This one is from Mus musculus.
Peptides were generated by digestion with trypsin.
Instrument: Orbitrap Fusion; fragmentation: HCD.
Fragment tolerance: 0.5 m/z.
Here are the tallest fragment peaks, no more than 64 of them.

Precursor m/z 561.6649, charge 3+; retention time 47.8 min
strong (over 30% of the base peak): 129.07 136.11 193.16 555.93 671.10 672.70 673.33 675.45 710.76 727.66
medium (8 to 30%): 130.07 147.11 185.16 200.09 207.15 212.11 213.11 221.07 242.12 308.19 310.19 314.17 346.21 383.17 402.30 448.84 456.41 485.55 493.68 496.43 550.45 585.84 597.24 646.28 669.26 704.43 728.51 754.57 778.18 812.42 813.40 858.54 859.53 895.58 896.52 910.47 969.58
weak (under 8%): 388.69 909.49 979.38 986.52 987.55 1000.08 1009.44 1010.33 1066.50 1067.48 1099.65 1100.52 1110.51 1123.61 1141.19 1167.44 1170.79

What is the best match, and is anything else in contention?
1. QTIGLALQGKDVLGAAK	99%

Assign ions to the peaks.
129.07 -> y1-H2O, 147.11 -> y1, 200.09 -> y2-H2O, 212.11 -> b2-H2O, 213.11 -> b2-NH3, 346.21 -> y4, 383.17 -> b4-NH3, 493.68 -> y10 2+, 550.45 -> y11 2+, 555.93 -> parent-H2O 3+, 585.84 -> y12 2+, 671.10 -> y14 2+, 673.33 -> y7, 727.66 -> y15 2+, 778.18 -> y16 2+, 858.54 -> y9, 859.53 -> y9 isotope, 969.58 -> y10-NH3, 986.52 -> y10, 1099.65 -> y11, 1100.52 -> y11 isotope, 1170.79 -> y12

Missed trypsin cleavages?
Missed cleavages: 1; C-terminal to K10.

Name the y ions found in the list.
y1, y4, y7, y9, y10, y11, y12, y14, y15 and y16.

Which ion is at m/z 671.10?
m/z 671.10, ion y14 2+, the last 14 residues (GLALQGKDVLGAAK), charge 2+.

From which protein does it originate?
Probable ATP-dependent RNA helicase DDX10 (Ddx10, Q80Y44), residues 98 to 114.